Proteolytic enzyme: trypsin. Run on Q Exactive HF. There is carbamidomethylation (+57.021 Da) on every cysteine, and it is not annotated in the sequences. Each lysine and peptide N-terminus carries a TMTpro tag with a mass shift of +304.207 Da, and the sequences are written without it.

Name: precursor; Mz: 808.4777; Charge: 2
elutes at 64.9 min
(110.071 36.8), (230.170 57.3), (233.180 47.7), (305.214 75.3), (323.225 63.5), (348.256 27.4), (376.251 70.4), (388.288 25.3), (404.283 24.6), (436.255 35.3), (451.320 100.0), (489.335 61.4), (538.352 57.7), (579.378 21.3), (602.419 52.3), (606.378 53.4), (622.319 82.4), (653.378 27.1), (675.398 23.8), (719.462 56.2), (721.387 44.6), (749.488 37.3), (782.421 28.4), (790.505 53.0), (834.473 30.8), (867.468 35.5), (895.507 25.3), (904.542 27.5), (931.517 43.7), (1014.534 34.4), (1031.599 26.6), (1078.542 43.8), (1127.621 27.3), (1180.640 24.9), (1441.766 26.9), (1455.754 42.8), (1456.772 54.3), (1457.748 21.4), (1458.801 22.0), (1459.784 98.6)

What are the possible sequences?
AILFCQQK - 99%

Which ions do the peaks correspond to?
- 451.320: y(1)
- 579.378: y(2)
- 867.468: y(4)
- 1014.534: y(5)
- 1127.621: y(6)
- 376.251: b(1)
- 489.335: b(2)
- 602.419: b(3)
- 749.488: b(4)
- 348.256: a(1)
- 305.214: intact tag

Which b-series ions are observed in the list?
b1, b2, b3 and b4.

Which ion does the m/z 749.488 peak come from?
m/z 749.488: b(4), the first 4 residues (AILF), charge 1+.